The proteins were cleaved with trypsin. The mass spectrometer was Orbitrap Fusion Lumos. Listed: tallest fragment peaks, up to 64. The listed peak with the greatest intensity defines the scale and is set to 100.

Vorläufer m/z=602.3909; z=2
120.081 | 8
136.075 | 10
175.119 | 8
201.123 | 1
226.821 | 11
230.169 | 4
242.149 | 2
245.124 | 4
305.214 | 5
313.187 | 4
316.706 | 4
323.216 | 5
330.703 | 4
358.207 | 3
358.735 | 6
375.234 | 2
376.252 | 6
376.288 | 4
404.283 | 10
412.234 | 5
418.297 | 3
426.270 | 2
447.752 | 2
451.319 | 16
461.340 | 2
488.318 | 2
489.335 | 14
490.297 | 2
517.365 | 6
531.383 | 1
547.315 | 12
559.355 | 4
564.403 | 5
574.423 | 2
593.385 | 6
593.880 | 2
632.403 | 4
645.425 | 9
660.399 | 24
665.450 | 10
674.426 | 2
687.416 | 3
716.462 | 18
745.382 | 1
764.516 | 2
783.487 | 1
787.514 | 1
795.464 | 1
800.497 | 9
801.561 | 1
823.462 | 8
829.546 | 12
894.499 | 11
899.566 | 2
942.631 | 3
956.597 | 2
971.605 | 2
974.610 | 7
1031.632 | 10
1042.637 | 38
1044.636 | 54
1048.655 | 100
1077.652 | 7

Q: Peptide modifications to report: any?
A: Yes, a TMTpro tag on the N-terminus.

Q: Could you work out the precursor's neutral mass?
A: Take the m/z, subtract 1.00728, multiply what remains by 2, and you get 1202.767 Da.

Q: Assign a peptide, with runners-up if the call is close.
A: (+304.21)-VLQALLSR
Certainty: 99%

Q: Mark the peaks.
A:
y1	175.119
y2-NH3	245.124
intact tag	305.214
int(LQA)	313.187
y3-NH3	358.207
y3	375.234
a1	376.288
b1	404.283
int(LQAL)	426.270
y4	488.318
b2	517.365
y5	559.355
prec-H2O²⁺	593.385
prec-NH3²⁺	593.880
b3	645.425
y6	687.416
b4	716.462
y7	800.497
b5	829.546
b6	942.631